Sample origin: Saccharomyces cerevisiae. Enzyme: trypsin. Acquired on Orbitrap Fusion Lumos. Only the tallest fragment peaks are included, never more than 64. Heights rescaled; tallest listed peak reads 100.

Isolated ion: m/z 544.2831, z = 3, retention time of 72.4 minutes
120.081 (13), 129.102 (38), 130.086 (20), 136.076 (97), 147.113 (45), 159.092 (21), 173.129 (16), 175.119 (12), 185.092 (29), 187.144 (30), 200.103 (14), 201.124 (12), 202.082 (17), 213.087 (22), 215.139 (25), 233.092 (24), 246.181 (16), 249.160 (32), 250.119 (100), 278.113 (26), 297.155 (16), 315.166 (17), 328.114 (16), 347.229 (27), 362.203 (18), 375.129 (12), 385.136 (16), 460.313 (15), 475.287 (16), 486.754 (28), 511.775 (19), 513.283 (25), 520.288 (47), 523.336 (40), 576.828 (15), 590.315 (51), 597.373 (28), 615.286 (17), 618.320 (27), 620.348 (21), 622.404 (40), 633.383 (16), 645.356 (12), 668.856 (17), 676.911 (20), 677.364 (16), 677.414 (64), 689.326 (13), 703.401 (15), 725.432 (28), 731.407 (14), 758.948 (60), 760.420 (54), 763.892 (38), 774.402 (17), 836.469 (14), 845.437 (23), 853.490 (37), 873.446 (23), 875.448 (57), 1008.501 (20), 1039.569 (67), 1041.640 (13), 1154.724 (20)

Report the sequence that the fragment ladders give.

The precursor appears at m/z 544.2831 with charge 3+; its neutral mass is 1629.827 Da.

Beginning at water plus a proton (19.018), read the y ions from the C-terminus:
y1 147.113: +128.095 = K
y2 246.181: +99.068 = V
y3 347.229: +101.048 = T
y4 460.313: +113.084 = L/I
y5 597.373: +137.060 = H
y6 725.432: +128.059 = Q
y7 853.490: +128.058 = Q
y8 1039.569: +186.079 = W
Step from the last y ion to MH+: 591.27 = a gap of unknown composition

That gives (591.27 Da)WQQHLTVK; these steps do not settle the rest. Each L may be isoleucine.

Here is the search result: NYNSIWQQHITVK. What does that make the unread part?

Gap 591.27 -> NYNSI (591.265)
Calculated mass 1629.826 Da; observed 1629.827 Da.

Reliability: 0.99
Assignments: 129.102 (y1-H2O); 130.086 (y1-NH3); 136.076 (imm. Y); 147.113 (y1); 159.092 (imm. W); 246.181 (y2); 250.119 (a2); 278.113 (b2); 297.155 (NSI-H2O internal); 315.166 (NSI internal); 347.229 (y3); 375.129 (b3-NH3); 460.313 (y4); 511.775 (y8-NH3²⁺); 520.288 (y8²⁺); 576.828 (y9²⁺); 597.373 (y5); 620.348 (y10²⁺); 668.856 (y11-NH3²⁺); 677.364 (y11²⁺); 725.432 (y6); 836.469 (y7-NH3); 853.490 (y7); 1039.569 (y8)